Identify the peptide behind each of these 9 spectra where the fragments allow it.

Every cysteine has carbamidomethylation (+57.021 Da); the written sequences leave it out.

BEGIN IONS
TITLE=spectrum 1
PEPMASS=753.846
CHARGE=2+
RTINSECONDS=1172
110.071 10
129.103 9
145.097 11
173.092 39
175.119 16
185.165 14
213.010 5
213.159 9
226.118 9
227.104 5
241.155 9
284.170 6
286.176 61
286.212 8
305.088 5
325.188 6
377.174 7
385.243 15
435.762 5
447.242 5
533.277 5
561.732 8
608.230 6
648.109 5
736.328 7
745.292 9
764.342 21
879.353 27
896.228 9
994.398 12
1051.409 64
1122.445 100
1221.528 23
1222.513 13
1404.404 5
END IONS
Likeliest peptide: TALVAGDN(+0.98)CNLSDR 95%
Mods: deamidation on N8
Bonds covered: 9 of 13
Source protein: Ubiquitin carboxyl-terminal hydrolase 42 (USP42, Q9H9J4)
Protein's organism: Homo sapiens
Measured neutral mass: 1505.677 Da
Identified fragments: y(1) = 175.119 | y(3) = 377.174 | y(6) = 764.342 | y(7) = 879.353 | y(8) = 994.398 | y(9) = 1051.409 | y(10) = 1122.445 | y(10)^2 = 561.732 | y(11) = 1221.528 | b(2) = 173.092 | b(3) = 286.176 | b(4) = 385.243 | a(2) = 145.097 | int(LV-CO) = 185.165 | int(LV) = 213.159

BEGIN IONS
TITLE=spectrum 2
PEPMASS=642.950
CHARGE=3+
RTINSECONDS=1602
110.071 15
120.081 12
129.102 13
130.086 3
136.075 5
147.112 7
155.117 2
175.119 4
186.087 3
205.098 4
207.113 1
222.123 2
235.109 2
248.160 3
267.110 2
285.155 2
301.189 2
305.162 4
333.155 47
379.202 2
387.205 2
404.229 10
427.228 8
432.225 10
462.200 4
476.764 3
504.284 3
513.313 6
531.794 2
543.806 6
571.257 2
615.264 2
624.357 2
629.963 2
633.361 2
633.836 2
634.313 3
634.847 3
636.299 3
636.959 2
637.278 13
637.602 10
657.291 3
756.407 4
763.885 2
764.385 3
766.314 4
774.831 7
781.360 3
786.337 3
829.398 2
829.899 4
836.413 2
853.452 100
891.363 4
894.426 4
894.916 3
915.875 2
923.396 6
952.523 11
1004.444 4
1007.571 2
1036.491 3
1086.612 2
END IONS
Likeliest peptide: (+26.02)-KGDQCEFLHEYDMTK 70%
Measured neutral mass: 1925.828 Da
Identified fragments: y(1) = 147.112 | y(2) = 248.160 | y(3) = 379.202 | y(5) = 657.291 | y(6) = 786.337 | y(7) = 923.396 | y(7)^2 = 462.200 | y(8) = 1036.491 | b(1) = 155.117 | b(5) = 615.264 | b(7) = 891.363 | b(8) = 1004.444 | b(9)^2 = 571.257 | b(12)^2 = 774.831 | y(1)-H2O = 129.102 | y(1)-NH3 = 130.086 | b(12)-NH3^2 = 766.314 | precursor-H2O^3 = 636.959 | precursor-NH3^3 = 637.278 | imm H = 110.071 | imm F = 120.081 | imm Y = 136.075

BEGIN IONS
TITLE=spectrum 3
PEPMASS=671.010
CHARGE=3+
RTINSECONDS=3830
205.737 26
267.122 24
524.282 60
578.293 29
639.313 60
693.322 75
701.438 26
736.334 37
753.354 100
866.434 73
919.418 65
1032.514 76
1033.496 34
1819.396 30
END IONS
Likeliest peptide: DPTEHIPEIILNN(+0.98)FTTR 90%
Mods: deamidation on N13
Bonds covered: 7 of 16
Source protein: Ribosome production factor 1 (RPF1, Q9H9Y2)
Protein's organism: Homo sapiens
Measured neutral mass: 2010.008 Da
Identified fragments: y(4) = 524.282 | y(5) = 639.313 | y(6) = 753.354 | y(7) = 866.434 | b(6) = 693.322 | b(8) = 919.418 | b(9) = 1032.514 | y(6)-NH3 = 736.334 | int(PTEHI) = 578.293

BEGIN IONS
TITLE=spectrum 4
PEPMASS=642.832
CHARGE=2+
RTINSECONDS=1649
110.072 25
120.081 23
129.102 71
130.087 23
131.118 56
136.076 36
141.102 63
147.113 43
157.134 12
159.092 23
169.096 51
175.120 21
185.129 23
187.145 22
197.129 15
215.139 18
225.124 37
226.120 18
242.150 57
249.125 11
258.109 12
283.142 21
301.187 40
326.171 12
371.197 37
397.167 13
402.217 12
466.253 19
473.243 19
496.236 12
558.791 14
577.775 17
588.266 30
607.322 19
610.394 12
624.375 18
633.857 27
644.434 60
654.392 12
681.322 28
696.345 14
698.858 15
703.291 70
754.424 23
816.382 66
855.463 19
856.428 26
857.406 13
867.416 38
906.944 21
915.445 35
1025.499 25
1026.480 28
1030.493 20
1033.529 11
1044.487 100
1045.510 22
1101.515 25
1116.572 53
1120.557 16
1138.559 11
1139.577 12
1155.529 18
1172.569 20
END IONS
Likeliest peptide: (+26.02)-AAGGFTHDELLK 25%
Measured neutral mass: 1283.649 Da
Identified fragments: y(1) = 147.113 | y(7) = 855.463 | y(10) = 1116.572 | y(10)^2 = 558.791 | b(2) = 169.096 | b(3) = 226.120 | b(4) = 283.142 | b(11) = 1138.559 | y(1)-H2O = 129.102 | y(1)-NH3 = 130.087 | b(11)-H2O = 1120.557 | a(2) = 141.102 | imm H = 110.072 | imm F = 120.081

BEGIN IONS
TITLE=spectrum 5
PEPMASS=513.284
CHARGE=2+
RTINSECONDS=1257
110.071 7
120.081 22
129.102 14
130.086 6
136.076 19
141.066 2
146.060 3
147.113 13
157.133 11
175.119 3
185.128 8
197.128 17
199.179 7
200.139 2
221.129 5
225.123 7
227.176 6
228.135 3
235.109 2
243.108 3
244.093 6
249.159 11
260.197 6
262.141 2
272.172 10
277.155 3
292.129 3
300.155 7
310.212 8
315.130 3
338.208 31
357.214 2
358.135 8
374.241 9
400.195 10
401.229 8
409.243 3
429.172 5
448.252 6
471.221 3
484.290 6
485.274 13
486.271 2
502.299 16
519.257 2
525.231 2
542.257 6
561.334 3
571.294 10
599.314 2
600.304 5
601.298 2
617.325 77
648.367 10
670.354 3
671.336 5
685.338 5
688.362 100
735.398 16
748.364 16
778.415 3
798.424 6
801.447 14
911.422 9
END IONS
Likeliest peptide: (-18.01)-ELLADQNLK 75%
Measured neutral mass: 1024.553 Da
Identified fragments: y(1) = 147.113 | y(2) = 260.197 | y(3) = 374.241 | y(4) = 502.299 | y(5) = 617.325 | y(6) = 688.362 | y(7) = 801.447 | y(7)^2 = 401.229 | b(2) = 225.123 | b(3) = 338.208 | b(4) = 409.243 | y(1)-H2O = 129.102 | y(1)-NH3 = 130.086 | y(3)-NH3 = 357.214 | y(4)-H2O = 484.290 | y(4)-NH3 = 485.274 | y(5)-H2O = 599.314 | y(5)-NH3 = 600.304 | y(6)-H2O = 670.354 | y(6)-NH3 = 671.336 | b(7)-H2O = 748.364 | a(2) = 197.128 | a(3) = 310.212 | int(LA-CO) = 157.133 | int(LA) = 185.128 | int(LL-CO) = 199.179 | int(NL-CO) = 200.139 | int(LL) = 227.176 | int(NL) = 228.135 | int(QN) = 243.108 | int(DQ) = 244.093 | int(LAD) = 300.155 | int(ADQ) = 315.130 | int(DQN) = 358.135 | int(ADQN) = 429.172 | int(DQNL) = 471.221

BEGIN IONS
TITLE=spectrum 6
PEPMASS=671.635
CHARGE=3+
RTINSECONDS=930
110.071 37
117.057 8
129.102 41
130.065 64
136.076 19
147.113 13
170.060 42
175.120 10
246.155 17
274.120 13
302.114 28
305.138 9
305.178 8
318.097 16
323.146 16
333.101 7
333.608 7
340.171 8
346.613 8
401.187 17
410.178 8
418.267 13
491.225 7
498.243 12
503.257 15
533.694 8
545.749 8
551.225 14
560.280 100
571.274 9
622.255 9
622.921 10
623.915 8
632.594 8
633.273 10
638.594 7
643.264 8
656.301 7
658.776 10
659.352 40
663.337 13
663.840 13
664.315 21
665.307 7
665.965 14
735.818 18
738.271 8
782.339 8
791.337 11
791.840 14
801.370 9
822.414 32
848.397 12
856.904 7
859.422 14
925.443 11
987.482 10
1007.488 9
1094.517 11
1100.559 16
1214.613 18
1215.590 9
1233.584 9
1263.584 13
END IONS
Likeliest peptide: DWIQHQN(+0.98)TSTHIESCR 75%; DWIQHQ(+0.98)NTSTHIESCR 15%
Source protein: Zinc finger protein 638 (ZNF638, Q14966)
Protein's organism: Homo sapiens
Measured neutral mass: 2011.883 Da
Identified fragments, taking the likeliest candidate: y(1) = 175.120 | y(4) = 551.225 | y(5) = 664.315 | y(6) = 801.370 | y(6)^2 = 401.187 | y(9)^2 = 545.749 | y(12)^2 = 735.818 | b(2) = 302.114 | y(11)-NH3^2 = 658.776 | b(6)-NH3 = 791.337 | a(2) = 274.120 | precursor-NH3^3 = 665.965 | imm H = 110.071

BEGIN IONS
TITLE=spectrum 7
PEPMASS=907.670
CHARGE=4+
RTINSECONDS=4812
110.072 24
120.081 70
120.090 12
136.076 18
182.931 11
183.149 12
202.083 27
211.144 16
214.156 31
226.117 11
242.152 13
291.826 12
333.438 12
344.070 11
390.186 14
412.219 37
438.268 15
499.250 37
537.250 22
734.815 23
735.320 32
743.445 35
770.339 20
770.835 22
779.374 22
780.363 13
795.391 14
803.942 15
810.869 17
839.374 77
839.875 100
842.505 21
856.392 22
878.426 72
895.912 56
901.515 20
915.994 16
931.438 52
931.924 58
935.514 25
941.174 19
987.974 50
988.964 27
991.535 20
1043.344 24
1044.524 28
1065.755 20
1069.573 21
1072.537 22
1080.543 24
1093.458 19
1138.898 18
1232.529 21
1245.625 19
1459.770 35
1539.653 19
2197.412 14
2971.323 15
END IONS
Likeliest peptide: GPSTEATEFTEGNFAILALGGGYLHWGHFEMMR via the M+1 peak 35%; GPSTEATEFTEGN(+0.98)FAILALGGGYLHWGHFEMMR 25%
Measured neutral mass: 3626.651 Da (M+1 peak)
Identified fragments, taking the likeliest candidate: y(8) = 1093.458 | y(13)^2 = 810.869 | y(14)^2 = 839.374 | y(15)^2 = 895.912 | y(16)^2 = 931.438 | y(17)^2 = 987.974 | y(18)^2 = 1044.524 | b(15) = 1539.653 | int(ALG) = 242.152 | imm H = 110.072 | imm F = 120.081 | imm Y = 136.076 | y(14)^2 M+1 = 839.875

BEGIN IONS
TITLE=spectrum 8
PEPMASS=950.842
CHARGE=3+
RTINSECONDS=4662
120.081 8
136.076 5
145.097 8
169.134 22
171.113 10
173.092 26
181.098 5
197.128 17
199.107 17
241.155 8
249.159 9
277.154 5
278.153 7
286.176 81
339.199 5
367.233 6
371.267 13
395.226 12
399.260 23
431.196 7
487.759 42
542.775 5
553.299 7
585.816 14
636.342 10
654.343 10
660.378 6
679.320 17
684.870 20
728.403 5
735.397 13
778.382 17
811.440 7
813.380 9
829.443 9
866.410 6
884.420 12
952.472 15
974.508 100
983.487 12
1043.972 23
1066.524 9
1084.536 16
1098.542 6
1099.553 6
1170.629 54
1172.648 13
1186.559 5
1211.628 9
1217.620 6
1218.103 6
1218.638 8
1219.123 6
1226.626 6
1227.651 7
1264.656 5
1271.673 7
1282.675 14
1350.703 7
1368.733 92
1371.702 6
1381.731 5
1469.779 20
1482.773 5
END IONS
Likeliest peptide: TALLPTMTPDGLAVTPTPVPVVGSQMTR 99%
Mods: none
Bonds covered: 15 of 27
Source protein: Splicing factor U2AF 65 kDa subunit (U2AF2, P26368)
Protein's organism: Homo sapiens
Measured neutral mass: 2849.504 Da
Identified fragments: y(6) = 679.320 | y(7) = 778.382 | y(9) = 974.508 | y(9)^2 = 487.759 | y(11) = 1170.629 | y(11)^2 = 585.816 | y(12) = 1271.673 | y(12)^2 = 636.342 | y(13) = 1368.733 | y(13)^2 = 684.870 | y(14) = 1469.779 | y(14)^2 = 735.397 | y(24)^2 = 1226.626 | b(2) = 173.092 | b(3) = 286.176 | b(4) = 399.260 | b(7) = 728.403 | b(8) = 829.443 | b(11) = 1098.542 | b(12) = 1211.628 | b(13) = 1282.675 | b(14) = 1381.731 | b(15) = 1482.773 | y(13)-H2O = 1350.703 | y(24)-H2O^2 = 1217.620 | y(24)-NH3^2 = 1218.103 | b(8)-H2O = 811.440 | b(13)-H2O = 1264.656 | a(2) = 145.097 | a(4) = 371.267 | int(PV-CO) = 169.134 | int(GL) = 171.113 | int(PT-H2O) = 181.098 | int(PV) = 197.128 | int(PT) = 199.107 | int(PTPV) = 395.226 | int(PTMT) = 431.196 | int(PDGLAV) = 553.299 | b(11) M+1 = 1099.553

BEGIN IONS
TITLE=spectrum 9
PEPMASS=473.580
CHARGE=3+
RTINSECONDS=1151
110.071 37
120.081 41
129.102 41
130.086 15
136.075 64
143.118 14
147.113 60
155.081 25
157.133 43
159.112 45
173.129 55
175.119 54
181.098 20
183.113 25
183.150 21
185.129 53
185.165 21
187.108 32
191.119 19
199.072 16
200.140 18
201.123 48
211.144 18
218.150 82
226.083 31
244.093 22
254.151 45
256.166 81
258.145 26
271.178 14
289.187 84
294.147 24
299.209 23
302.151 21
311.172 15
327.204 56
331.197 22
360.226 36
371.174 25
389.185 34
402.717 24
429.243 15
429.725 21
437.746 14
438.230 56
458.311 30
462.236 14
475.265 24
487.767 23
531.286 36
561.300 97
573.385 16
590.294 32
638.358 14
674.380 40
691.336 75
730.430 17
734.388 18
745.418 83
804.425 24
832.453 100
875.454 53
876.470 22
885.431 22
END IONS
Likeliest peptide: ENISVALTDGKDR via the M+1 peak 99%
Mods: none
Bonds covered: 9 of 12
Source protein: BMP-2-inducible protein kinase (BMP2K, Q9NSY1)
Protein's organism: Homo sapiens
Measured neutral mass: 1417.718 Da (M+1 peak)
Identified fragments: y(1) = 175.119 | y(4) = 475.265 | y(5) = 590.294 | y(6) = 691.336 | y(7) = 804.425 | y(7)^2 = 402.717 | y(8) = 875.454 | y(8)^2 = 438.230 | y(9)^2 = 487.767 | y(10)^2 = 531.286 | b(2) = 244.093 | y(8)-NH3^2 = 429.725 | b(2)-H2O = 226.083 | int(SVA) = 258.145

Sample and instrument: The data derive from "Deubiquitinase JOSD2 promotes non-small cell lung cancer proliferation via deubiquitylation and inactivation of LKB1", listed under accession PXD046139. Biological source: Homo sapiens. Experimental condition: material: cell lysate affinity pull-down. Protein digestion was performed with trypsin. Instrument used: Q Exactive Plus. Fragmentation used: HCD.